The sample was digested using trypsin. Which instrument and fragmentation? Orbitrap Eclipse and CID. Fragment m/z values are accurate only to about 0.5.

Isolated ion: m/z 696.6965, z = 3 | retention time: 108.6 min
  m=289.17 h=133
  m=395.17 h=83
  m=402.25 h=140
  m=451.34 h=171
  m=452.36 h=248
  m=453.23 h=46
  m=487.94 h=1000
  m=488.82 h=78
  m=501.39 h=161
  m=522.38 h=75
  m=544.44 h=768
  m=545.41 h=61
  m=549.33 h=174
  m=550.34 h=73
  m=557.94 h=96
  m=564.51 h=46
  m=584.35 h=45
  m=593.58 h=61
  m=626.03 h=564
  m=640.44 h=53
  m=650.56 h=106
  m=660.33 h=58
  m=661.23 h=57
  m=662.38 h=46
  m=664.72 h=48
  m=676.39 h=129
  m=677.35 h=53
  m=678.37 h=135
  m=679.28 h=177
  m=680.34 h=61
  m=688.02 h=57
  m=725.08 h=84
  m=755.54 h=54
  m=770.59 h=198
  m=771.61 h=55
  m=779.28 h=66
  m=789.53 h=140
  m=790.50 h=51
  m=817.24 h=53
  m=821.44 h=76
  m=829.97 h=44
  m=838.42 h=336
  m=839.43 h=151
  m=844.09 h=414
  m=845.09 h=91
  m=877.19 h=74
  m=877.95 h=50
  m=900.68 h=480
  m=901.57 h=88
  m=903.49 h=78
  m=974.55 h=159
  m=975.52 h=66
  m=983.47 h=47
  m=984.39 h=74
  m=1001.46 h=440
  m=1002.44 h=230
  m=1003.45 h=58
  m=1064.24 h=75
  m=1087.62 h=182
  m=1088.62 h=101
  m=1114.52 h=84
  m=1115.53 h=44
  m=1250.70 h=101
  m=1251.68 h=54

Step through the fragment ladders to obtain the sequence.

Charge 3+ and m/z 696.6965 put the neutral mass of the precursor at 2087.068 Da.

y series (read from the C-terminus; start 19.018, water plus a proton):
y2 289.17: +270.15 = a mass that would fit N + R
y3 402.25: +113.08 = L/I
y4 549.33: +147.08 = F
y5 678.37: +129.04 = E
y6 838.42: +160.05 = C(+57.02)
y7 1001.46: +163.04 = Y
y8 1114.52: +113.06 = L/I
Intact peptide (MH+) less the final y ion: 973.55 = a gap (residues unknown)

Take a proton (1.007) as the start and read the b series from the N-terminus:
b ion 676.39: +675.38 = a gap (residues unknown)
b ion 789.53: +113.14 = L/I
b ion 903.49: +113.96 = N
b ion 974.55: +71.06 = A
b ion 1087.62: +113.07 = L/I
b ion 1250.70: +163.08 = Y

Reading, N- to C-terminus: <675.38>LNALYC(+57.02)EFL<270.15> (unresolved stretches are given as masses). L stands for leucine or isoleucine, which have the same mass.

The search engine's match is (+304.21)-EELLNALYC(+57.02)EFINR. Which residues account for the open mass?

675.38: (+304.21)-EEL, 675.376 by calculation
270.15: NR, 270.144 by calculation
Total: 2087.068 Da calculated, 2087.068 Da from the precursor.

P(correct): 0.99
Interpreted peaks:
487.94 → b6^2
544.44 → b7^2
626.03 → b8^2
900.68 → b12^2
1001.46 → y7
844.09 → b11^2
838.42 → y6
452.36 → b5^2
1002.44 → y7 isotope
770.59 → b10^2
1087.62 → b7
549.33 → y4
501.39 → y7^2
974.55 → b6
839.43 → y6 isotope
402.25 → y3
789.53 → b4
678.37 → y5
289.17 → y2
676.39 → b3
650.56 → y10^2
1250.70 → b8
1088.62 → b7 isotope
557.94 → y8^2
1114.52 → y8
903.49 → b5
821.44 → y6-17
984.39 → y7-17
550.34 → y4 isotope
975.52 → b6 isotope
593.58 → y9^2
660.33 → y5-18
1251.68 → b8 isotope
677.35 → b3 isotope
790.50 → b4 isotope
983.47 → y7-18
584.35 → y9-18^2
1115.53 → y8 isotope